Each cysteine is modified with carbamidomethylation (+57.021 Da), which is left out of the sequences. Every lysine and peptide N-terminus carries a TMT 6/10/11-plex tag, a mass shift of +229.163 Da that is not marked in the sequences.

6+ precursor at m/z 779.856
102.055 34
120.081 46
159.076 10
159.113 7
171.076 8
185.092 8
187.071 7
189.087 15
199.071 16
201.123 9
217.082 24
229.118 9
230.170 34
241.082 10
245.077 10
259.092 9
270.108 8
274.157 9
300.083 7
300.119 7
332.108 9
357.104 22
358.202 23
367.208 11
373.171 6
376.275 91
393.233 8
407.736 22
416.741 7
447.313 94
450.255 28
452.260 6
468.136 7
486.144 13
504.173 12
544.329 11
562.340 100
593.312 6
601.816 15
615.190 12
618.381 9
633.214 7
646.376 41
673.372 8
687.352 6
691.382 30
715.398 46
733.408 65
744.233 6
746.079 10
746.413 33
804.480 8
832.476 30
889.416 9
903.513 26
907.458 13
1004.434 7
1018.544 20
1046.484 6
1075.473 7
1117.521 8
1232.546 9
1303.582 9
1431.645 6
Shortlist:
* YGPVSVADT(ph)TGSGAADAKDDDDIDLFGSDDEEESEDAK (possible, 40%)
* YGPVSVADTT(ph)GSGAADAKDDDDIDLFGSDDEEESEDAK (unlikely, 30%)
* YGPVSVADTTGS(ph)GAADAKDDDDIDLFGSDDEEESEDAK (unlikely, 10%)
* YGPVSVADTTGSGAADAKDDDDIDLFGS(ph)DDEEESEDAK (unlikely, 10%)
These differ only in where the modification sits.
Peak assignments (first sequence): 376.28 y1 +K, 447.31 y2 +A, 562.34 y3 +D, 691.38 y4 +E, 907.46 y6 +ES, 393.23 b1 +Y, 450.26 b2 +G, 646.38 b4 +PV, 733.41 b5 +S, 832.48 b6 +V, 903.51 b7 +A, 1018.54 b8 +D, 544.33 y3-H2O, 673.37 y4-H2O, 715.40 b5-H2O, 618.38 a4, 804.48 a6, 159.08 internal-TG, 187.07 internal-AD, 189.09 internal-ES-CO, 199.07 internal-ES-H2O, 201.12 internal-DI-CO, 217.08 internal-ES, 229.12 internal-DI, 241.08 internal-EE-H2O, 245.08 internal-DE, 259.09 internal-EE, 332.11 internal-SED, 373.17 internal-SVAD, 102.06 Imm-E, 120.08 Imm-F, 230.17 whole tag

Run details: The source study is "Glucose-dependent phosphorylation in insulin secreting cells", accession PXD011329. This one is from Rattus norvegicus. The sample: strain: INS-1E; material: cell lysate; medium: Krebs-Ringer bicarbonate HEPES buffer; extract: TiO2 phosphopeptide-enriched; multiplexed conditions: high glucose 16.7 mM and low glucose 2.5 mM at 5, 30 and 60 min. Protein digestion was performed with trypsin. Instrument used: LTQ Orbitrap Elite.